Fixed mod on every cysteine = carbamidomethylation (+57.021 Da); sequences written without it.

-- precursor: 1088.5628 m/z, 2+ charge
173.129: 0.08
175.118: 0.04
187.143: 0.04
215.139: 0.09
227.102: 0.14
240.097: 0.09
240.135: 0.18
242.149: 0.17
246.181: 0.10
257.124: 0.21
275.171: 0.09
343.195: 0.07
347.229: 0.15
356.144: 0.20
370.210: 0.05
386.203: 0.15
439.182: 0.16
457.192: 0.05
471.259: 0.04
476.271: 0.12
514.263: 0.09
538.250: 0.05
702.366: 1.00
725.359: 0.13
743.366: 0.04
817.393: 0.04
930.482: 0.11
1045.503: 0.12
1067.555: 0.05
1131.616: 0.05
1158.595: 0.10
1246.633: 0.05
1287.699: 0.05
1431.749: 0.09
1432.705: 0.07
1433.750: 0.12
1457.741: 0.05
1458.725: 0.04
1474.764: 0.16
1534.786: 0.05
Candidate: [Carbamyl]-TLQQQTFKIDIDPEETVK (prob. 0.99)
Explained intensity: 76%; Species: Homo sapiens; Neutral mass: 2175.111 Da; Order not fixed by the main ion series: T1-Q3, F7-K8, P13-E14, V17-K18
Matched peaks: 702.366 [y6]; 257.124 [int. QQ]; 356.144 [int. PEE]; 240.135 [b2-H2O]; 242.149 [int. LQ]; 1474.764 [b12]; 347.229 [y3]; 386.203 [b3]; 227.102 [int. PE]; 725.359 [b6-H2O]; 1433.750 [y12]; 476.271 [y4]; 1045.503 [y9]; 930.482 [y8]; 1158.595 [y10]; 246.181 [y2]; 514.263 [b4]; 1246.633 [b10]; 1534.786 [y13]; 1131.616 [b9]; 457.192 [int. PEET]; 370.210 [int. LQQ]; 817.393 [y7]; 743.366 [b6]

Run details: The sample comes from Homo sapiens. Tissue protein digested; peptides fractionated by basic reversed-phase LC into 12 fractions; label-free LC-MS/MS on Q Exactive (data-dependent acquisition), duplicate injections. The sample: material: lung tissue; clinical group: lung squamous cell carcinoma tumor; method: label-free LC-MS/MS, Q Exactive, basic reversed-phase fractionation; fraction: bRPLC fraction 02. Digestion of the proteins employed trypsin. The fragmentation method was HCD.